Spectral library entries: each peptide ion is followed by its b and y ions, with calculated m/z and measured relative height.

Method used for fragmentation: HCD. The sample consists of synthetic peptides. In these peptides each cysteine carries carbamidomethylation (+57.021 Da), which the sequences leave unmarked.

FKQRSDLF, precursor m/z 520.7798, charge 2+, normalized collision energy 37
166.086 [51] "y1"
276.171 [11] "b2"
279.170 [7] "y2"
381.698 [38] "b6 2+"
404.229 [3] "b3"
438.240 [11] "b7 2+"
447.246 [16] "y7 2+"
560.330 [3] "b4"
637.330 [12] "y5"
647.362 [2] "b5"
762.389 [73] "b6"
765.389 [100] "y6"
875.473 [15] "b7"
893.484 [23] "y7"

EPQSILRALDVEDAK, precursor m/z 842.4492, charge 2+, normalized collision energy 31
147.113 [38] "y1"
218.150 [100] "y2"
333.177 [38] "y3"
462.219 [22] "y4"
561.288 [60] "y5"
611.843 [5] "b11 2+"
665.372 [5] "y12 2+"
676.315 [15] "y6"
729.402 [10] "y13 2+"
733.878 [5] "b13 2+"
777.928 [95] "y14 2+"
789.399 [5] "y7"
824.462 [18] "b7"
860.436 [10] "y8"
895.500 [2] "b8"
1008.584 [10] "b9"
1016.537 [8] "y9"
1123.611 [55] "b10"
1129.621 [10] "y10"
1222.679 [15] "b11"
1329.737 [10] "y12"
1351.722 [20] "b12"
1457.796 [2] "y13"
1466.749 [60] "b13"
1537.786 [18] "b14"

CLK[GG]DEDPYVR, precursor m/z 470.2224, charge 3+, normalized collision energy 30
175.119 [12] "y1"
267.655 [48] "y4 2+"
274.122 [6] "b2"
274.187 [12] "y2"
325.169 [1] "y5 2+"
437.251 [32] "y3"
438.182 [2] "b6 2+"
516.260 [6] "b3"
534.303 [100] "y4"
568.273 [2] "y8 2+"
631.287 [2] "b4"
649.330 [7] "y5"
760.329 [3] "b5"
778.373 [2] "y6"
875.356 [3] "b6"
893.400 [3] "y7"

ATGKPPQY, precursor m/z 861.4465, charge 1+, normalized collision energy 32
310.140 [3] "y2"
358.208 [1] "b4"
407.193 [14] "y3"
455.261 [7] "b5"
504.245 [100] "y4"
632.340 [1] "y5"
680.373 [2] "b7"

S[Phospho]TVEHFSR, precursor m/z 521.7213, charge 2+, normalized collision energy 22
175.119 [13] "y1"
262.151 [27] "y2"
269.053 [6] "b2"
273.643 [8] "y4 2+"
338.164 [12] "y5 2+"
368.122 [29] "b3"
387.698 [60] "y6 2+"
409.219 [53] "y3"
438.222 [69] "y7 2+"
497.164 [9] "b4"
546.278 [87] "y4"
634.223 [18] "b5"
675.321 [100] "y5"
774.389 [17] "y6"
781.292 [9] "b6"

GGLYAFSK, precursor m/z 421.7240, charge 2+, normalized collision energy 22
115.050 [4] "b2"
147.113 [3] "y1"
228.134 [17] "b3"
234.145 [7] "y2"
308.160 [4] "y5 2+"
364.703 [22] "y6 2+"
381.213 [10] "y3"
391.198 [2] "b4"
393.213 [2] "y7 2+"
452.250 [41] "y4"
462.235 [2] "b5"
615.314 [100] "y5"
728.398 [10] "y6"

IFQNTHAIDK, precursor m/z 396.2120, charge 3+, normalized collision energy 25
147.113 [10] "y1"
261.160 [7] "b2"
262.140 [12] "y2"
292.164 [1] "y5 2+"
342.687 [2] "y6 2+"
375.224 [5] "y3"
399.709 [6] "y7 2+"
446.261 [7] "y4"
463.738 [20] "y8 2+"
537.272 [100] "y9 2+"
583.320 [7] "y5"
684.367 [8] "y6"
798.410 [26] "y7"
812.405 [4] "b7"
926.469 [2] "y8"

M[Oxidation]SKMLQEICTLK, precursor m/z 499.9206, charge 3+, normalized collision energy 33
147.113 [100] "y1"
235.075 [28] "b2"
260.197 [23] "y2"
261.141 [4] "y4 2+"
304.151 [12] "b5 2+"
317.683 [7] "y5 2+"
361.245 [28] "y3"
363.170 [10] "b3"
368.180 [4] "b6 2+"
432.701 [6] "b7 2+"
446.234 [12] "y7 2+"
489.243 [2] "b8 2+"
494.210 [24] "b4"
502.776 [34] "y8 2+"
521.275 [97] "y4"
568.296 [38] "y9 2+"
607.294 [17] "b5"
632.344 [68] "y10 2+"
634.359 [100] "y5"
675.860 [47] "y11 2+"
735.353 [8] "b6"
763.402 [89] "y6"
864.395 [10] "b7"
891.460 [29] "y7"
977.479 [2] "b8"
1004.544 [13] "y8"
1135.585 [5] "y9"

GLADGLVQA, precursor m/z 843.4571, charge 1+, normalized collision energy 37
171.113 [100] "b2"
218.114 [44] "y2"
242.150 [36] "b3"
317.182 [17] "y3"
357.177 [94] "b4"
414.198 [71] "b5"
527.282 [32] "b6"
626.351 [4] "b7"

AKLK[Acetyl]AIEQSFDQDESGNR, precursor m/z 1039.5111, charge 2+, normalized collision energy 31
175.119 [6] "y1"
200.139 [27] "b2"
313.223 [18] "b3"
346.183 [8] "y3"
433.215 [30] "y4"
483.329 [36] "b4"
554.366 [43] "b5"
562.258 [40] "y5"
667.450 [32] "b6"
677.285 [5] "y6"
796.493 [20] "b7"
805.344 [61] "y7"
920.370 [23] "y8"
924.551 [6] "b8"
1003.993 [5] "y17 2+"
1067.439 [28] "y9"
1154.471 [63] "y10"
1273.679 [15] "b11"
1282.529 [47] "y11"
1411.572 [100] "y12"
1524.656 [59] "y13"
1595.693 [73] "y14"
1765.799 [19] "y15"

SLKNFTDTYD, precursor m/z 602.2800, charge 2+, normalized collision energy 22
134.045 [17] "y1"
201.123 [23] "b2"
297.108 [91] "y2"
329.218 [6] "b3"
398.156 [14] "y3"
403.706 [4] "b7 2+"
443.261 [5] "b4"
454.230 [47] "b8 2+"
513.183 [10] "y4"
535.761 [24] "b9 2+"
558.764 [2] "y9 2+"
590.330 [19] "b5"
614.230 [13] "y5"
691.377 [20] "b6"
761.299 [3] "y6"
806.404 [27] "b7"
875.342 [6] "y7"
907.452 [100] "b8"
1003.437 [36] "y8"
1070.515 [9] "b9"